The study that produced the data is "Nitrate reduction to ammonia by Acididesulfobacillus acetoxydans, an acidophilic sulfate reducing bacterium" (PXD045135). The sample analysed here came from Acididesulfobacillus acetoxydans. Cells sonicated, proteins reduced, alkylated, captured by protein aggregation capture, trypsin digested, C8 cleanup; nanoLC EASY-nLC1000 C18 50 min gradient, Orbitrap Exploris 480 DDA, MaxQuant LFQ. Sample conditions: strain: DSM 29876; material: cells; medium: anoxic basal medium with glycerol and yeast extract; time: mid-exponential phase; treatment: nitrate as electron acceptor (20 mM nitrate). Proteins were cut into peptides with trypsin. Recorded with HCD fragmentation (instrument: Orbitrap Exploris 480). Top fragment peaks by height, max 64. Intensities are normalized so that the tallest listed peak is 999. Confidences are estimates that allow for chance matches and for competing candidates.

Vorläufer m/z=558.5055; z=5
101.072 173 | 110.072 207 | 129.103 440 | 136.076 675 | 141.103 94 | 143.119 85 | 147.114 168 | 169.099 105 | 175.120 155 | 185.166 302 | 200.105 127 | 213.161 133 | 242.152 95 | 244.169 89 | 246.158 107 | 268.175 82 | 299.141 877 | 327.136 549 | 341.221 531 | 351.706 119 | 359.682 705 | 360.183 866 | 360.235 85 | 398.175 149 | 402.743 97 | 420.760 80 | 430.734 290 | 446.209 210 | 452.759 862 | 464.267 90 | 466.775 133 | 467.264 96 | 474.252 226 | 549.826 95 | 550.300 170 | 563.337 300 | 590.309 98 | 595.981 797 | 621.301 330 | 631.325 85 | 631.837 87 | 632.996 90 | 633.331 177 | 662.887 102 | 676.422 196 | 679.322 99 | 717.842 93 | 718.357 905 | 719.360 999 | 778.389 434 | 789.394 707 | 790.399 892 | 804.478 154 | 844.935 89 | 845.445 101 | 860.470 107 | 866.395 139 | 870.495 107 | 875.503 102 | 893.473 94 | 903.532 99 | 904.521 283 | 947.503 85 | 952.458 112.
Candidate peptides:
  GGVHLVLQAQPGANGKPITKDDMDKAK (90%)
Modifications: none; Molecular formula: C120H202N36O38S; Theoretical neutral mass: 2787.4701 Da; Mass error: +7.5 ppm; Bonds covered: 9 of 26; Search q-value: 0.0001; Species: Acididesulfobacillus acetoxydans
Annotated peaks: 595.981 -> y17+++, 129.103 -> y1-H2O, 563.337 -> b6, 110.072 -> immonium H, 676.422 -> b7, 101.072 -> immonium Q, 147.114 -> y1, 804.478 -> b8, 875.503 -> b9, 402.743 -> b8++, 893.473 -> y17++, 464.267 -> b5, 844.935 -> y16++, 631.325 -> y11++
Apparently also in the isolation window: YYAPPYGER, 2+, precursor 558.27. Ions: 175.120 -> y1, 327.136 -> b2, 398.175 -> b3, 621.301 -> y5, 718.357 -> y6, 789.394 -> y7, 952.458 -> y8